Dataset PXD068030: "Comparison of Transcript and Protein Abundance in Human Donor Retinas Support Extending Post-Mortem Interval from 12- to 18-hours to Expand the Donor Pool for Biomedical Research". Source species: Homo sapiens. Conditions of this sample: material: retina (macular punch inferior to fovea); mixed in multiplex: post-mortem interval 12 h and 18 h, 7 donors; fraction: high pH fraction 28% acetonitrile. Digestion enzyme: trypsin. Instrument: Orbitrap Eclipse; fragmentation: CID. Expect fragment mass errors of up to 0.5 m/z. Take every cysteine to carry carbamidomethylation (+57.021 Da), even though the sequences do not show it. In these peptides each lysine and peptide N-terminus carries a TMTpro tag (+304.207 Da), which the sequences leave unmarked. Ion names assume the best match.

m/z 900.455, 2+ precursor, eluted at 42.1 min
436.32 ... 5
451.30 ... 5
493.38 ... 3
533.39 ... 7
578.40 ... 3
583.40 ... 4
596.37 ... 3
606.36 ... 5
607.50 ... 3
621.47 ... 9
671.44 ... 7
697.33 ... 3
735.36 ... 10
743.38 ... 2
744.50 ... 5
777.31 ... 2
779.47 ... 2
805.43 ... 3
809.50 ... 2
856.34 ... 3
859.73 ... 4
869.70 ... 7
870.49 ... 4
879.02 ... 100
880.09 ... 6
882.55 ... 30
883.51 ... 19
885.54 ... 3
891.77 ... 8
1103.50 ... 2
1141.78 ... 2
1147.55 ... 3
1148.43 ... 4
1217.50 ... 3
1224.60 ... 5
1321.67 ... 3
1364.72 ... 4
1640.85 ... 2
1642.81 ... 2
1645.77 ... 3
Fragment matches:
- y5, 533.39
- b2, 583.40
- b4, 697.33
- prec-H2O²⁺, 891.77
- y11, 1103.50
- y13, 1217.50
Assignment: MFGGPGTASR(+0.98)PSSSR 25%